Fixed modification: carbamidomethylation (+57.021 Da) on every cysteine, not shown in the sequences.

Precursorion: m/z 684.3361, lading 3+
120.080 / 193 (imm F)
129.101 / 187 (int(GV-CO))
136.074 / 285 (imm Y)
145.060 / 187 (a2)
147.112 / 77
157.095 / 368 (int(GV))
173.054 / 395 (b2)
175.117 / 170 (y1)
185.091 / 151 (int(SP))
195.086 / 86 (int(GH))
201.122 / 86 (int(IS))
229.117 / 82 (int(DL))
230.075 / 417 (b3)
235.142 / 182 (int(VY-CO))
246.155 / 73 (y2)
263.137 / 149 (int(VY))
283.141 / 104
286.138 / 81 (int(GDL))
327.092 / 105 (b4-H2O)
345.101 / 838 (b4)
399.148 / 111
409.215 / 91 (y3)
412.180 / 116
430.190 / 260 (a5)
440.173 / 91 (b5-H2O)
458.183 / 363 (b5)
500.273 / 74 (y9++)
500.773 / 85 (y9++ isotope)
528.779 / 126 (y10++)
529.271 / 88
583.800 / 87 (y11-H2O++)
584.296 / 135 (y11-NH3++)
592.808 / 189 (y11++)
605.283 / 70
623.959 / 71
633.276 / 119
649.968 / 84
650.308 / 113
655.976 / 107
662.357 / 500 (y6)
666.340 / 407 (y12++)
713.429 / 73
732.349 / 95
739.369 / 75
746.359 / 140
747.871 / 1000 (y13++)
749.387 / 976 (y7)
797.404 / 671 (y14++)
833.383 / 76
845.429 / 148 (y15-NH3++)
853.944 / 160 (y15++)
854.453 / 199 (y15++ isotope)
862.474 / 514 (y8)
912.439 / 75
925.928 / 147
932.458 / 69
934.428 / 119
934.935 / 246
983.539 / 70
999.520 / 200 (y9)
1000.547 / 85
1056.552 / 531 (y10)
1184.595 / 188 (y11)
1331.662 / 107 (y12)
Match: DGGDLVYFQGHISPGVYAR
Assignment confidence: 99%
Also possible: none
Modified residues: none; Formula: C93H135N25O28; Calculated mass: 2049.9908 Da; Precursor error: -2.1 ppm; Bonds covered: 15 of 18; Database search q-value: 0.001; Termini: one end was not made by the enzyme; Residues whose order the peaks leave open: D1-G2, P14-V16

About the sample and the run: Proteins were cut into peptides with trypsin. Mass spectrometer Orbitrap Exploris 480, fragmentation HCD.